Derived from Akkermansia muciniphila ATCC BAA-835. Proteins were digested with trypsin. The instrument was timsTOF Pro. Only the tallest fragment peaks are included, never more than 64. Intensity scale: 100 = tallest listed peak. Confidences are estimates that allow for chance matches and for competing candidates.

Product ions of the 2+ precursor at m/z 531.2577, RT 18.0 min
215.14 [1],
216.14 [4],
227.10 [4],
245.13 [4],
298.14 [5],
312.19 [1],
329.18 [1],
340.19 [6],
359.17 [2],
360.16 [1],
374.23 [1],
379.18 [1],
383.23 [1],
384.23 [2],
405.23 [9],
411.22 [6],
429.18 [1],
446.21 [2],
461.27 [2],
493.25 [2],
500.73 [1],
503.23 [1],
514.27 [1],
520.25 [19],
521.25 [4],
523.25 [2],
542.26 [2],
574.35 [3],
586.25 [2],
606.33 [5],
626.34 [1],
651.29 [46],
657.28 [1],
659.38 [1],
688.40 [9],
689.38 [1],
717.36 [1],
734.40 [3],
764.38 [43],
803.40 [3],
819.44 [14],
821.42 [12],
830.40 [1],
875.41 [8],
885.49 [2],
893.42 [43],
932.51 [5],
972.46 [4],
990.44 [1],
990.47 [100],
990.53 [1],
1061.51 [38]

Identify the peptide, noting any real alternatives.
APELMDMVR (almost certain, 99%)

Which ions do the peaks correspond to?
227.10 internal-PE, 245.13 internal-LM, 298.14 b3, 340.19 internal-PEL, 360.16 internal-LMD, 383.23 a4, 405.23 y3, 411.22 b4, 503.23 y4-NH3, 514.27 a5, 520.25 y4, 542.26 b5, 586.25 internal-PELMD, 651.29 y5, 657.28 b6, 764.38 y6, 875.41 y7-H2O, 893.42 y7, 972.46 y8-H2O, 990.47 y8, 1061.51 precursor

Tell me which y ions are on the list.
y3, y4, y5, y6, y7 and y8.

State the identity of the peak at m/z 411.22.
It is b4 at m/z 411.22: the first 4 residues (APEL), charge 1+.

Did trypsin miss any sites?
No missed sites.

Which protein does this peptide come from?
alpha-L-fucosidase (Amuc_0010, B2UL68), residues 293 to 301.